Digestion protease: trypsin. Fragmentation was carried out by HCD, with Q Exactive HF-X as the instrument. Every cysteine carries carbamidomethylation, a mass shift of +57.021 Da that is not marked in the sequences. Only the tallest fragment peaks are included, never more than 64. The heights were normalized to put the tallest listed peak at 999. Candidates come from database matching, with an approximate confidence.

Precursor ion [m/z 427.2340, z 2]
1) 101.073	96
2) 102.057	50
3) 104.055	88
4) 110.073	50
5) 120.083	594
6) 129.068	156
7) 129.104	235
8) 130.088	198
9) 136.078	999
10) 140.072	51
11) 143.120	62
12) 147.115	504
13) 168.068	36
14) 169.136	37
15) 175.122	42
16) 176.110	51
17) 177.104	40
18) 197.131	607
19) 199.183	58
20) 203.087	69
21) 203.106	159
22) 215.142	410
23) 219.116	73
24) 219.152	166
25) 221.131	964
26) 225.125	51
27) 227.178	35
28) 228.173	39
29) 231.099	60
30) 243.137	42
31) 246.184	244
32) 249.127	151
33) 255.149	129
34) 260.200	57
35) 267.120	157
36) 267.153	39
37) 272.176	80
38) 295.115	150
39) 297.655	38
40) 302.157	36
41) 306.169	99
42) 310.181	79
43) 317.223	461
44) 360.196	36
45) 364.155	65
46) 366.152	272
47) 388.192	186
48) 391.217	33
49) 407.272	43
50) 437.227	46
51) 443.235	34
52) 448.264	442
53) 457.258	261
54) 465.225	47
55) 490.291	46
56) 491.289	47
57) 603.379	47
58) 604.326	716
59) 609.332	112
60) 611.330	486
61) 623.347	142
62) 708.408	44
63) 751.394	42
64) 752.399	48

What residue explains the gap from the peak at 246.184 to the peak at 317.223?
The gap amounts to 71.039; the matching residue is alanine (A) at residue mass 71.037.

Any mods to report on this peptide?
No reportable modification.

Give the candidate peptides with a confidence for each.
EIYMAVK (confident)

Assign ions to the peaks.
147.115 = y1 +K, 246.184 = y2 +V, 317.223 = y3 +A, 448.264 = y4 +M, 611.330 = y5 +Y, 306.169 = y5^2, 243.137 = b2 +EI, 129.104 = y1-18, 130.088 = y1-17, 228.173 = y2-18, 297.655 = y5-17^2, 225.125 = b2-18, 388.192 = b3-18, 102.057 = a1, 215.142 = a2, 302.157 = internal-MAV, 366.152 = internal-YMA, 465.225 = internal-YMAV, 104.055 = immonium M, 136.078 = immonium Y

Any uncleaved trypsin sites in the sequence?
There are none.

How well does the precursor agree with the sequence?
The calculated value is m/z 427.2280, and the resulting error is +14.0 ppm.

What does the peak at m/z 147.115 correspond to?
m/z 147.115 corresponds to y1, i.e. the last residue (K), charge 1+.